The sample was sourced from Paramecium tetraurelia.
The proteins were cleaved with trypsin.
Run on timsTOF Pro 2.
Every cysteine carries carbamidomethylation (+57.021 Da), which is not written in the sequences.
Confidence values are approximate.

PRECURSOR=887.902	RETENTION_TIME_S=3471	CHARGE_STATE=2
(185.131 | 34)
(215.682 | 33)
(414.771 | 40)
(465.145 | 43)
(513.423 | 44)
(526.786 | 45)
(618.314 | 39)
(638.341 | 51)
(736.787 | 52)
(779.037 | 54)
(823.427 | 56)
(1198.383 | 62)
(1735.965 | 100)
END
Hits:
1. ALFDM[Oxidation]DQDGQGTVFSK, probability 0.60
What each peak is:
y6	638.341
y8	823.427
b2	185.131